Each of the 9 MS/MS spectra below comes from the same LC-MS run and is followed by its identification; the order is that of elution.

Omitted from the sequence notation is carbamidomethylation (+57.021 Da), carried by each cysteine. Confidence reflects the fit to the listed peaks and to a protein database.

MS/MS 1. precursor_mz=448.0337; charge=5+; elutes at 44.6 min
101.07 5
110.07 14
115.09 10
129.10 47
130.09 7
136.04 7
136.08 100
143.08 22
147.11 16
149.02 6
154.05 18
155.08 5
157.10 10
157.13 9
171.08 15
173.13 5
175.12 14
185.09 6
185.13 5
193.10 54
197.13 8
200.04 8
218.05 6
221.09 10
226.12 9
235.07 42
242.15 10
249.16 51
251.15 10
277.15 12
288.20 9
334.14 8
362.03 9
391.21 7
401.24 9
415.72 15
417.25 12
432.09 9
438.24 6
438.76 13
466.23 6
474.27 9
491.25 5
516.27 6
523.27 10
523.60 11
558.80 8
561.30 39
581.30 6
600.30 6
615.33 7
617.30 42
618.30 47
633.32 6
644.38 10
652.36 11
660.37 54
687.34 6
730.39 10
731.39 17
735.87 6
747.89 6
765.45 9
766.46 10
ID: AAVPSGASTGAHEAVELRDGGKR
Certainty: 90%
Calculated mass: 2235.1356 Da
Bonds covered: 8 of 22
Identified fragments: imm. H 110.07 | a2 115.09 | b2 143.08 | y1 175.12 | b3 242.15 | y7++ 401.24 | y4 417.25 | y11++ 615.33 | y19+++ 633.32 | y14++ 747.89

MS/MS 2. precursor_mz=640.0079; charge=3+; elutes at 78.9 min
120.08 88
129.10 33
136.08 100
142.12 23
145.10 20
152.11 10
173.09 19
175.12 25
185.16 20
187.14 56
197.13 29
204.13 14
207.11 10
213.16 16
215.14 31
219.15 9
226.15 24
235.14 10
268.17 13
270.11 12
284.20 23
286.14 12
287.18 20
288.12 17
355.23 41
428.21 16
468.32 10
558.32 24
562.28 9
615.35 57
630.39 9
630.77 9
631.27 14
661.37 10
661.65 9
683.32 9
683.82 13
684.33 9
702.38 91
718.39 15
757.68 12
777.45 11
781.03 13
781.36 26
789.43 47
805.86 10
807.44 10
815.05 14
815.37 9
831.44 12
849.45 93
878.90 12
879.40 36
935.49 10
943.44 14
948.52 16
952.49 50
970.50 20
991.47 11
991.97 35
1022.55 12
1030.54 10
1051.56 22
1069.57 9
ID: EPNKPIGAYVFSGPTGVGK
Certainty: 99%
Calculated mass: 1916.9996 Da
Bonds covered: 8 of 18
Identified fragments: imm. F 120.08 | y1-H2O 129.10 | imm. Y 136.08 | y3++ 152.11 | y2 204.13 | internal-KP 226.15 | internal-PIG 268.17 | y6 558.32 | y7 615.35 | b6-H2O 661.37 | y8 702.38 | b7-H2O 718.39 | b8 807.44 | y9-H2O 831.44 | y9 849.45 | y10 948.52 | b9-H2O 952.49 | b9 970.50 | b10-H2O 1051.56 | b10 1069.57

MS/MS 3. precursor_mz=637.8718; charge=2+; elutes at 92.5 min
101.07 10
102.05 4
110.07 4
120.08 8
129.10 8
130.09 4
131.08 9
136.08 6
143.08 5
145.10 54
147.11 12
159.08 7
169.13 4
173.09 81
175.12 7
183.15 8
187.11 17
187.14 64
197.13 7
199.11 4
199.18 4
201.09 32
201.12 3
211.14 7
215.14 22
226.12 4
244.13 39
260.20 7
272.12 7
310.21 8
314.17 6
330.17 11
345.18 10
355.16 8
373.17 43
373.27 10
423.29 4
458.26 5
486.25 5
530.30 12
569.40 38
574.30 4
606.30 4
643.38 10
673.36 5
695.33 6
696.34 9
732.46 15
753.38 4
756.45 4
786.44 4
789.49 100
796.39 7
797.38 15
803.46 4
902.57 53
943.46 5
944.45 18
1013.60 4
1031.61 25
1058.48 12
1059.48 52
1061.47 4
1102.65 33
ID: TAAEIGYPVLIK
Certainty: 99%
Calculated mass: 1273.7282 Da
Bonds covered: 8 of 11
Identified fragments: imm. E 102.05 | y1-H2O 129.10 | y1-NH3 130.09 | imm. Y 136.08 | internal-AA 143.08 | a2 145.10 | y1 147.11 | internal-PV-CO 169.13 | b2 173.09 | internal-PV 197.13 | internal-AE 201.09 | b3-H2O 226.12 | b3 244.13 | y2 260.20 | internal-AAE 272.12 | internal-PVL 310.21 | internal-AEI 314.17 | a4 345.18 | b4-H2O 355.16 | b4 373.17 | internal-PVLI 423.29 | a5 458.26 | b5 486.25 | y5 569.40 | y6 732.46 | y7 789.49 | y8 902.57 | y9-H2O 1013.60 | y9 1031.61 | y10 1102.65
Probable co-eluting peptide: TLDFTYDIER (2+), giving y1 175.12 | b2 215.14 | b3 330.17 | y5 695.33 | y6 796.39 | y7 943.46 | y8 1058.48

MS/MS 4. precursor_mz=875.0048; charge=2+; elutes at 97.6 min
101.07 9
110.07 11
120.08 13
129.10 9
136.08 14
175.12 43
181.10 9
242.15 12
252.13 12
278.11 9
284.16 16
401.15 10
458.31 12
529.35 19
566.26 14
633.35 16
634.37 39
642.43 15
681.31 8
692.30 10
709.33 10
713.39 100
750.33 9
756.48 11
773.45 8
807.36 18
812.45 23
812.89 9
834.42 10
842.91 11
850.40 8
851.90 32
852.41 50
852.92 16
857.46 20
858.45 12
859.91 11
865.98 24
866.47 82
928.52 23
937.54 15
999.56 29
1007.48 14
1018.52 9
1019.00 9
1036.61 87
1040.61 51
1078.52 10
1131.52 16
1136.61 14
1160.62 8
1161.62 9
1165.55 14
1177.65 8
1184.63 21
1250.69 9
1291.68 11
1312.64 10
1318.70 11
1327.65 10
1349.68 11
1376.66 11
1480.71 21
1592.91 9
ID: RTGAIVDVPVGPELLGR
Certainty: 90%
Calculated mass: 1747.9945 Da
Bonds covered: 6 of 16
Identified fragments: y1 175.12 | internal-GAI 242.15 | y4 458.31 | b7 713.39 | b8 812.45 | p-H2O++ 865.98 | p-NH3++ 866.47 | y9 937.54 | y10 1036.61 | y12 1250.69 | b13 1291.68 | y16 1592.91

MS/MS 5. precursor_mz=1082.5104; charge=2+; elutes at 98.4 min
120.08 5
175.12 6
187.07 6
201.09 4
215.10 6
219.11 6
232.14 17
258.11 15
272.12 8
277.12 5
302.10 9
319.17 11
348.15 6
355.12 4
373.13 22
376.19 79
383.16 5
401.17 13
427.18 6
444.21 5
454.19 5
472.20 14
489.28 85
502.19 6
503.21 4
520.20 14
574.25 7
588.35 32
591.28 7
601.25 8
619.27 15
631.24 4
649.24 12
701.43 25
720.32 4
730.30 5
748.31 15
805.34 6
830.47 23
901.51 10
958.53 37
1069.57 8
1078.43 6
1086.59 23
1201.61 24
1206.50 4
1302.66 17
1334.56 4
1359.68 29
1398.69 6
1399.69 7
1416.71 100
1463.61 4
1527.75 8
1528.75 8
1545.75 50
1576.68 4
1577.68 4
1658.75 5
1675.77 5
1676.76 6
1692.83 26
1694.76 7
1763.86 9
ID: VDGEAFEGGTDQGAELVLGSGR
Certainty: 99%
Calculated mass: 2163.0080 Da
Bonds covered: 20 of 21
Identified fragments: imm. F 120.08 | y1 175.12 | internal-GE 187.07 | internal-EA 201.09 | b2 215.10 | internal-AF 219.11 | y2 232.14 | internal-GEA 258.11 | b3 272.12 | internal-FE 277.12 | internal-DGE 302.10 | y3 319.17 | internal-EAF 348.15 | y4 376.19 | b4-H2O 383.16 | b4 401.17 | a5 444.21 | b5-H2O 454.19 | b5 472.20 | y5 489.28 | y6 588.35 | a6 591.28 | b6-H2O 601.25 | b6 619.27 | y7 701.43 | a7 720.32 | b7-H2O 730.30 | b7 748.31 | b8 805.34 | y8 830.47 | y9 901.51 | y10 958.53 | y11-NH3 1069.57 | b11 1078.43 | y11 1086.59 | y12 1201.61 | b12 1206.50 | y13 1302.66 | b14 1334.56 | y14 1359.68 | y15-H2O 1398.69 | y15-NH3 1399.69 | y15 1416.71 | y16-H2O 1527.75 | y16-H2O isotope 1528.75 | y16 1545.75 | b16 1576.68 | b16 isotope 1577.68 | y17 1692.83 | y18 1763.86

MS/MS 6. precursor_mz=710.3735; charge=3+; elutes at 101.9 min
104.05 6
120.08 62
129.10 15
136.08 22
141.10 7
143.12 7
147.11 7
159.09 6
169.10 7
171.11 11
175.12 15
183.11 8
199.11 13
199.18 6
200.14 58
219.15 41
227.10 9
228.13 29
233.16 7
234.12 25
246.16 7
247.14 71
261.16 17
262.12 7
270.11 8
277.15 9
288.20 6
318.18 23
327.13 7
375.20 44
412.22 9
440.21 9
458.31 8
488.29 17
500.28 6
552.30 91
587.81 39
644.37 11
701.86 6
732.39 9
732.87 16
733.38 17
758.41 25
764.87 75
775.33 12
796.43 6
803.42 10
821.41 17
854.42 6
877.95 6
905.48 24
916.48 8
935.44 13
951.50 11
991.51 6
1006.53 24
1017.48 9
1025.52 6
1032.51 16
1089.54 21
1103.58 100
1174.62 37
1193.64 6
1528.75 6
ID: NLFLLPGDGIGPEAM[Oxidation]GEVRK
Certainty: 90%
Calculated mass: 2128.0987 Da
Bonds covered: 7 of 19
Identified fragments: imm. M 104.05 | imm. F 120.08 | y1-H2O 129.10 | y1 147.11 | a2 200.14 | b2 228.13 | internal-PGD 270.11 | internal-PGDG 327.13 | b3 375.20 | internal-PGDGI 440.21 | b4 488.29 | y15-CH4SO++ 732.87 | y15-CH4SO++ isotope 733.38 | y15++ 764.87 | y16++ 821.41 | y17++ 877.95 | y18++ 951.50 | y9 1032.51 | y10 1089.54 | y15 1528.75

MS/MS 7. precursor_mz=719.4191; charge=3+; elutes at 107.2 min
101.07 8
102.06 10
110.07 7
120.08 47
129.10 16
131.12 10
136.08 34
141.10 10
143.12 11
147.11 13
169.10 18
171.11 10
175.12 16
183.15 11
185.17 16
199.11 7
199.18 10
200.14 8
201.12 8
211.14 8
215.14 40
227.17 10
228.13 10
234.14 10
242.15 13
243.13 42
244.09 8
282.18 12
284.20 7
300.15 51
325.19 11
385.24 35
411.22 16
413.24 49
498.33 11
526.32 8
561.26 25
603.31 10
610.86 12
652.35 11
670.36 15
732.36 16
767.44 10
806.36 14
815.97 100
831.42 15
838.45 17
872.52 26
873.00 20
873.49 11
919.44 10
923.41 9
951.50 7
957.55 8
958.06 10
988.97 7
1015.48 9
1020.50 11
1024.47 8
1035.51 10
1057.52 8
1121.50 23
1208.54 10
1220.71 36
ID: LEGIIPALEPSHAIAEVIKR
Certainty: 90%
Calculated mass: 2155.2365 Da
Bonds covered: 7 of 19
Identified fragments: imm. E 102.06 | imm. H 110.07 | y1 175.12 | y3-NH3++ 200.14 | a2 215.14 | b2 243.13 | internal-IPA 282.18 | internal-GII 284.20 | b3 300.15 | a4 385.24 | internal-PALE 411.22 | b4 413.24 | a5 498.33 | b5 526.32 | y11++ 610.86 | y14++ 767.44 | y15++ 815.97 | y16++ 872.52 | y18++ 957.55 | y18++ isotope 958.06 | y11 1220.71
Probable co-eluting peptide: PINITMPALSPTM[Oxidation]EEGNLSK (3+), giving y1 147.11 | b2 211.14 | y2 234.14 | b3 325.19 | b6 670.36 | b8 838.45 | y8 923.41 | y11 1208.54

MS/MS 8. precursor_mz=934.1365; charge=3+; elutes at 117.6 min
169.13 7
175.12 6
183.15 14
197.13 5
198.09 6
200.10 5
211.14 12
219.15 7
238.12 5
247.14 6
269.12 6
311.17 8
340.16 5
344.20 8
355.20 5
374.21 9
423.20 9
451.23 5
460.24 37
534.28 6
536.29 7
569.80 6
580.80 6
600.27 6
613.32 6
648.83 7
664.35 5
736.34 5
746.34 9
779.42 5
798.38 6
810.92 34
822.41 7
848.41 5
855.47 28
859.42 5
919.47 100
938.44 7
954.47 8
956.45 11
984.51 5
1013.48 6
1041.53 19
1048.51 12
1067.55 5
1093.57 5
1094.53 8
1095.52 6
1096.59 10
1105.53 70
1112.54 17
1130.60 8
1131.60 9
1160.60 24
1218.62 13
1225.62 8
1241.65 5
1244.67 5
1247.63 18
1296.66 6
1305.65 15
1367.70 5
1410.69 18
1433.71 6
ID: GTPVNMGEAVGVIAAQSIGEPGTQLTM[Oxidation]R
Certainty: 99%
Calculated mass: 2799.3895 Da
Bonds covered: 17 of 27
Identified fragments: internal-PV-CO 169.13 | y1 175.12 | internal-PV 197.13 | internal-AQ 200.10 | b3-H2O 238.12 | internal-PVN 311.17 | b4 355.20 | y3 423.20 | b5-H2O 451.23 | y8++ 460.24 | y4 536.29 | y5 664.35 | y7 822.41 | y8-CH4SO 855.47 | y8 919.47 | b10-H2O 938.44 | b10 956.45 | y9-CH4SO 984.51 | b11 1013.48 | y10-CH4SO 1041.53 | y9 1048.51 | b12-H2O 1094.53 | b12-NH3 1095.52 | y10 1105.53 | b12 1112.54 | y11 1218.62 | b13 1225.62 | y12-CH4SO 1241.65 | b14 1296.66 | y12 1305.65 | b15 1367.70 | y13 1433.71
Probable co-eluting peptide: VFPIYSPM[Oxidation]IESVDVVR (2+), giving b2 247.14 | b3 344.20 | y10 1160.60 | y11 1247.63 | y12 1410.69

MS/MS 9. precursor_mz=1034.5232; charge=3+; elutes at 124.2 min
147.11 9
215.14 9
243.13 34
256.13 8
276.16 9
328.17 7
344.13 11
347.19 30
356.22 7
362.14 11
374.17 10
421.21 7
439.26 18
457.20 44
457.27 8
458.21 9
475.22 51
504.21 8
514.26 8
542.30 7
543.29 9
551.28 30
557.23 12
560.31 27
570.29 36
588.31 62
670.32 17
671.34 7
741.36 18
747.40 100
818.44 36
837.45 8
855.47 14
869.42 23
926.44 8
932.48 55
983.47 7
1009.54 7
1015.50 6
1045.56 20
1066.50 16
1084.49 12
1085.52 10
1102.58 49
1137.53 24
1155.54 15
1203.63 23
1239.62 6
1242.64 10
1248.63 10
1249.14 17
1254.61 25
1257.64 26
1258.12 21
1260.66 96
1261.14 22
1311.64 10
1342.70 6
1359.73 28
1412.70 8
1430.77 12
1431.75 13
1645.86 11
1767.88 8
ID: IEMTLPGLCELAQGGTAVGTGLNAPVGFAEK
Certainty: 99%
Calculated mass: 3100.5573 Da
Bonds covered: 20 of 30
Identified fragments: y1 147.11 | a2 215.14 | b2 243.13 | y2 276.16 | internal-EMT-H2O 344.13 | y3 347.19 | internal-EMT 362.14 | b3 374.17 | b4 475.22 | y11-NH3++ 543.29 | y5 551.28 | a5 560.31 | b5-H2O 570.29 | b5 588.31 | internal-PGLCEL 670.32 | y7 747.40 | y8 818.44 | b8-H2O 837.45 | b8 855.47 | y9 932.48 | b9 1015.50 | y10 1045.56 | y11 1102.58 | y12 1203.63 | b11-H2O 1239.62 | y13-H2O 1242.64 | y26-H2O++ 1248.63 | y26-NH3++ 1249.14 | y13 1260.66 | y14-NH3 1342.70 | y14 1359.73 | y15 1430.77 | y18 1645.86

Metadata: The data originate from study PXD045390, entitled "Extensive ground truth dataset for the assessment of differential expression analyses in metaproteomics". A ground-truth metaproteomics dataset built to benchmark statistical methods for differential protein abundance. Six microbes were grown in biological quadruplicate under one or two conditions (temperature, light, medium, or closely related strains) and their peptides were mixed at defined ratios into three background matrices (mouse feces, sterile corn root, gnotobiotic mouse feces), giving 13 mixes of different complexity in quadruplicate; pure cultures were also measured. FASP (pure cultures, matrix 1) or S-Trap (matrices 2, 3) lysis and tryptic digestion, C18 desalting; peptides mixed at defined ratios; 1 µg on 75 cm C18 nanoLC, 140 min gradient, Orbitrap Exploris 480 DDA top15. Protease: trypsin. The instrument was Orbitrap Exploris 480, and the fragmentation method was HCD.